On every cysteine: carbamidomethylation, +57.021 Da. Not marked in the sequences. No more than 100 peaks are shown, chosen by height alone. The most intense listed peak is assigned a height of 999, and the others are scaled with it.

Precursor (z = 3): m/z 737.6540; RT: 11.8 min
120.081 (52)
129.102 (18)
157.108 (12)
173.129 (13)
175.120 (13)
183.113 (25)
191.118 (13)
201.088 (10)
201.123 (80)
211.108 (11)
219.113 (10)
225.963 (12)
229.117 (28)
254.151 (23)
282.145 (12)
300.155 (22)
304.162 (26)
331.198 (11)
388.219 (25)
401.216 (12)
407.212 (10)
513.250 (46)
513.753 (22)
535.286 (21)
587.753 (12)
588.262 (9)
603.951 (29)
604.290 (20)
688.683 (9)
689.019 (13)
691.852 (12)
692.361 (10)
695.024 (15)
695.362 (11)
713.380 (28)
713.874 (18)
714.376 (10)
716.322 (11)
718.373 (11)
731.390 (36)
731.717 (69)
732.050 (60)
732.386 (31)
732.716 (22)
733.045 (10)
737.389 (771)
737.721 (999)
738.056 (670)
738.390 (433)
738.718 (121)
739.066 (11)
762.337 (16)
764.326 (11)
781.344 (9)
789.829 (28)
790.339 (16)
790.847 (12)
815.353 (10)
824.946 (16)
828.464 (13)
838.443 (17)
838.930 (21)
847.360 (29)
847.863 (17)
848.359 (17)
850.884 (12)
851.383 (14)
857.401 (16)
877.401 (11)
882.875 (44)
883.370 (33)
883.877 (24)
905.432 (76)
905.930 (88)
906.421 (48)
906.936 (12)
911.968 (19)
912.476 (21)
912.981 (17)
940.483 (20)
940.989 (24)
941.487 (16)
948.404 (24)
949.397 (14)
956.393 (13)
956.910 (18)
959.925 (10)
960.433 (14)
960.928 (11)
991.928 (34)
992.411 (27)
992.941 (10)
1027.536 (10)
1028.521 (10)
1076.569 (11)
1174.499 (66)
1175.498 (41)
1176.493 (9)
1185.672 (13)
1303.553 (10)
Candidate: EVAFAN[+0.9840]M[+15.9949]KEPEGETNQDER (confident, 99%)
Mods: deamidation on N6 and oxidation on M7
Chemical formula: C90H139N25O38S
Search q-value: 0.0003
Observed mass: 2209.940 Da
Fragment ions:
y1 175.120
y2 304.162
y6 762.337
y8 948.404
y10 1174.499
y10++ 587.753
y11 1303.553
y12++ 716.322
y13++ 789.829
y14++ 847.360
y15++ 882.875
y16++ 956.393
y17++ 991.928
b2 229.117
b3 300.155
y1-H2O 157.108
y14-CH4SO++ 815.353
y17-CH4SO++ 959.925
b2-H2O 211.108
b3-H2O 282.145
a2 201.123
imm(F) 120.081
y14++ iso1 847.863
y14++ iso2 848.359
y15++ iso1 883.370
y15++ iso2 883.877
y17-CH4SO++ iso1 960.433
y17-CH4SO++ iso2 960.928
y10 iso1 1175.498
y10 iso2 1176.493

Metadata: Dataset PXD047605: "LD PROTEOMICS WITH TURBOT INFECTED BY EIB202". The sample was prepared from Scophthalmus maximus. Liver homogenised in sucrose buffer, lipid droplets purified by ultracentrifugation and washing, proteins extracted; 4D label-free LC-MS/MS on Q Exactive HF. Recorded for this sample: material: liver lipid droplets; time: 48 hours post-injection; treatment: PBS injection (control). Proteolysis: trypsin. The peptide ions were fragmented by HCD; the mass spectrometer was Q Exactive HF.